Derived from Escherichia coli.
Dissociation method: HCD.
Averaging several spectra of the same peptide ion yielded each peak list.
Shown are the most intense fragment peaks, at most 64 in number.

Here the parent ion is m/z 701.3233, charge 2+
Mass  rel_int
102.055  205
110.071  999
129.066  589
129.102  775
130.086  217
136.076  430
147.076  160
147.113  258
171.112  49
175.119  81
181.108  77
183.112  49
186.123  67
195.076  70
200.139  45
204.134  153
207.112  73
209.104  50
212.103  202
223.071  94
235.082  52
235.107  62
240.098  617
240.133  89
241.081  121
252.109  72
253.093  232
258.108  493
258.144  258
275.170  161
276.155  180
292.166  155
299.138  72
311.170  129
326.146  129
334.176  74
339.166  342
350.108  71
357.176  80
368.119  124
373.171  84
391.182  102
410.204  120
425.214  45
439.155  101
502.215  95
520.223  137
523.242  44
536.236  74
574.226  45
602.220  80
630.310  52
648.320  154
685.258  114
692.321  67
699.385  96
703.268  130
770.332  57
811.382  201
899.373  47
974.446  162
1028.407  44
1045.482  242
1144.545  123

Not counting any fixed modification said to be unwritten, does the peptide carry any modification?
No, nothing to report.

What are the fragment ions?
110.071  immonium H
129.102  y1-H2O
136.076  immonium Y
258.144  y3-NH3
147.113  y1
253.093  b2
130.086  y1-NH3
275.170  y3
204.134  y2
703.268  b6
326.146  int PNN
368.119  b3
685.258  b6-H2O
439.155  b4
602.220  b5
350.108  b3-H2O
692.321  parent-H2O^2
186.123  y2-H2O
235.082  b2-H2O
574.226  a5
425.214  int PNNV
1028.407  b9

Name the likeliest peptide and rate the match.
  HDDAYTPNNVAGK: 0.99
Likely also present: EQVAYYKEDEK (2+), giving b2 258.108, y2 276.155, b3 357.176, y3 391.182, y4 520.223, y5 648.320, y6 811.382, y7 974.446, y8 1045.482, y9 1144.545